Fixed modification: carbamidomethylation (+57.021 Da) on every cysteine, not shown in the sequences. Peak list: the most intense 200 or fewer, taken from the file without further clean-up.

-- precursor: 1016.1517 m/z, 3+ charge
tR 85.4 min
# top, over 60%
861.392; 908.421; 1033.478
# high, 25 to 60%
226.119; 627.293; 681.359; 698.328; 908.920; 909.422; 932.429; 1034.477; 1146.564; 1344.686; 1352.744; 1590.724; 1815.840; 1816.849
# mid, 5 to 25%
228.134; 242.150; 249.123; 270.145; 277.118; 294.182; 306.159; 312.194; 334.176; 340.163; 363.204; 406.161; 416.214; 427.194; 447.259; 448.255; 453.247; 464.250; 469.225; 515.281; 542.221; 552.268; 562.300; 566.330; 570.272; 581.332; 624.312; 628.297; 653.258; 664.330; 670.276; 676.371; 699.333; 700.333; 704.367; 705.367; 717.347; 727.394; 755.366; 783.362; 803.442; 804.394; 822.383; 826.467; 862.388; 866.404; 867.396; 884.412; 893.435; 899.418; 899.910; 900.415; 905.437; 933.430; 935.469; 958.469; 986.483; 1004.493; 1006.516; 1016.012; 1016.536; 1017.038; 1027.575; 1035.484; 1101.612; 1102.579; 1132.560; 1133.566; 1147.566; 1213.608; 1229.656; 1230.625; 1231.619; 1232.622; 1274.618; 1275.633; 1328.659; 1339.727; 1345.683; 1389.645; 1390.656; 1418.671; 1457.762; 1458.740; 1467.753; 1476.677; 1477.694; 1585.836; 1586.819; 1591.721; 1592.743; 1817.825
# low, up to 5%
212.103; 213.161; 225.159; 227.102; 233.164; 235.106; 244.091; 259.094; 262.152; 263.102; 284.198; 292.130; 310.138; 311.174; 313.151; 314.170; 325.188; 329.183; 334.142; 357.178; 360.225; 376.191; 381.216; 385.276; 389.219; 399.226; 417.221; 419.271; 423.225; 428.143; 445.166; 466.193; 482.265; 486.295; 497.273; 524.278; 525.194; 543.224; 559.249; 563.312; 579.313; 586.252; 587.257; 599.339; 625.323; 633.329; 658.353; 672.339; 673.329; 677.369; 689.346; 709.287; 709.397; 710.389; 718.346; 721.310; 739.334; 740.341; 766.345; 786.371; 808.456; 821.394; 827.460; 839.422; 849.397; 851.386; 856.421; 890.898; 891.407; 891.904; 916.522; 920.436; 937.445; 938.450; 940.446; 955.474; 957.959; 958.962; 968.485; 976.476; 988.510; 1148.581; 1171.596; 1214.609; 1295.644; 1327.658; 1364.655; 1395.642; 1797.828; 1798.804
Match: FEEPTISTVQVPQNSDQLTAYAGTYMR
Conf.: 99%
Alternative assignments: -
Mods: none; Chemical formula: C133H204N34O46S; Calculated monoisotopic mass: 3045.4390 Da; Mass error: -1.9 ppm; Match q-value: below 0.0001; Protein match: Lipoprotein (MXAN_2660, Q1D8Z4); Location: 183-209; Observed mass: 3045.433 Da; Order not fixed by the main ion series: F1-E2, P4-I6, S7-V9, M26-R27
Explained peaks: {"306.159": "y2", "469.225": "y3", "570.272": "y4", "627.293": "y5", "698.328": "y6", "861.392": "y7", "932.429": "y8", "1033.478": "y9", "1146.564": "y10", "1274.618": "y11", "1389.645": "y12", "1476.677": "y13", "1590.724": "y14", "1815.840": "y16", "908.421": "y16²⁺", "957.959": "y17²⁺", "277.118": "b2", "406.161": "b3", "717.347": "b6", "1004.493": "b9", "1132.560": "b10", "1231.619": "b11", "1328.659": "b12", "851.386": "y15-NH3²⁺", "1797.828": "y16-H2O", "1798.804": "y16-NH3", "899.418": "y16-H2O²⁺", "899.910": "y16-NH3²⁺", "586.252": "b5-H2O", "786.371": "b7-H2O", "986.483": "b9-H2O", "1213.608": "b11-H2O", "249.123": "a2", "689.346": "a6", "226.119": "int PQ", "227.102": "int EP", "228.134": "int VQ", "235.106": "int AY", "242.150": "int QL", "244.091": "int DQ", "259.094": "int EE", "292.130": "int YAG", "294.182": "int PTI-H2O", "311.174": "int TVQ-H2O", "312.194": "int PTI", "325.188": "int QVP", "329.183": "int TVQ", "340.163": "int PQN", "357.178": "int DQL", "399.226": "int PTIS", "416.214": "int STVQ", "427.194": "int PQNS", "445.166": "int QNSD", "453.247": "int QVPQ", "542.221": "int PQNSD", "599.339": "int PTISTV", "670.276": "int PQNSDQ", "417.221": "int STVQ isotope", "543.224": "int PQNSD isotope", "628.297": "y5 isotope", "699.333": "y6 isotope", "700.333": "y6 2nd isotope", "718.346": "b6 isotope", "862.388": "y7 isotope", "900.415": "y16-NH3²⁺ isotope", "908.920": "y16²⁺ isotope", "909.422": "y16²⁺ 2nd isotope", "933.430": "y8 isotope", "958.469": "y17²⁺ isotope", "1034.477": "y9 isotope", "1035.484": "y9 2nd isotope", "1133.566": "b10 isotope", "1147.566": "y10 isotope", "1214.609": "b11-H2O isotope", "1232.622": "b11 isotope", "1275.633": "y11 isotope", "1390.656": "y12 isotope", "1591.721": "y14 isotope", "1816.849": "y16 isotope"}

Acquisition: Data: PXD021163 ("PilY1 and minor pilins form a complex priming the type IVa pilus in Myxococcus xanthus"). The sample analysed here came from Myxococcus xanthus DK 1622. Conditions of this sample: strain: DK1622 derivative. Proteins were digested with trypsin. What were the spectra measured on? Q Exactive.